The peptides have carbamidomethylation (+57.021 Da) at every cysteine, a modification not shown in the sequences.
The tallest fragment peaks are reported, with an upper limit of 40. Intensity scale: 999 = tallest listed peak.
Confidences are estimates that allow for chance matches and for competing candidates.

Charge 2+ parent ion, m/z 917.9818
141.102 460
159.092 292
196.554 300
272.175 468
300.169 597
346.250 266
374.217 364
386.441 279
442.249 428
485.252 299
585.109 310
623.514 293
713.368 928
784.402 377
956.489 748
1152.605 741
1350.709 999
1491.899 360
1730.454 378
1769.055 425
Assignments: {"713.368": "y6", "784.402": "y7 +A", "956.489": "y9 +TA", "1152.605": "y11 +PV", "1350.709": "y13 +PT", "300.169": "b2 +LW", "485.252": "b4 +GQ", "272.175": "a2", "159.092": "Imm-W"}
Likeliest peptide: LWGQPTPVTAAPANQQR - 90%
Modified residues: none
Mass error: +0.3 ppm
Bonds covered: 6 of 16
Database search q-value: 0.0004
Source protein: Allantoate amidinohydrolase (S4W3N7)
Organism: Sparus aurata
Measured neutral mass: 1833.949 Da

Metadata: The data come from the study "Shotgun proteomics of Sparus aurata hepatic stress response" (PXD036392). The sample was prepared from Sparus aurata. Digestion protease: trypsin. Acquisition instrument: Q Exactive.